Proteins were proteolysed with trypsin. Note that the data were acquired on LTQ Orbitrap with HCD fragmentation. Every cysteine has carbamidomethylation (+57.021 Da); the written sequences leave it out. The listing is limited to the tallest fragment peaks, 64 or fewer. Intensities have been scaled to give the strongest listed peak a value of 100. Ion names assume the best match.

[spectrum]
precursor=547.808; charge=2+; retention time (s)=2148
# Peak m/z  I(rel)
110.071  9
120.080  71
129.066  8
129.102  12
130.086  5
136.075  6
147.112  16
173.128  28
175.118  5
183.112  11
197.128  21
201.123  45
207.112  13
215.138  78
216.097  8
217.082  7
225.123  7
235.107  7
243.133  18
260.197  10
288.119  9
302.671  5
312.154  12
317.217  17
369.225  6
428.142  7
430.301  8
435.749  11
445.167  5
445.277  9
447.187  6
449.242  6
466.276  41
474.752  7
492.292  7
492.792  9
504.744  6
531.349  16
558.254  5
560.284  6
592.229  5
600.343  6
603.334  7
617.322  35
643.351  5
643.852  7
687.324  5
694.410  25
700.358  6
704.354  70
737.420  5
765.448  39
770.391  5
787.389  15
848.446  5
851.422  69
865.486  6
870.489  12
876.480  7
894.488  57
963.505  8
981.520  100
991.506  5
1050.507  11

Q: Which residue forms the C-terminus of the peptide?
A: Lysine, symbol K.

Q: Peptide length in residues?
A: Residues: 10.

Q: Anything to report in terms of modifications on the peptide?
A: Modifications to report: none.

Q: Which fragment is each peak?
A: 129.102 is y1-H2O, 130.086 is y1-NH3, 136.075 is Imm-Y, 147.112 is y1, 173.128 is a2, 183.112 is b2-H2O, 201.123 is b2, 288.119 is SEA internal, 312.154 is b3-H2O, 317.217 is y3, 430.301 is y4, 531.349 is y5, 694.410 is y6, 765.448 is y7, 876.480 is y8-H2O, 894.488 is y8, 963.505 is y9-H2O, 981.520 is y9

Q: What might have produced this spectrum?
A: ISEAYTIAVK
Confidence: 0.99
Apparently also in the isolation window: KLASQGDSISSQLGPIHPPPR (4+, m/z 547.05): 175.118 is y1, 369.225 is y3, 466.276 is y4, 603.334 is y5, 700.358 is b7, 787.389 is b8, 870.489 is y8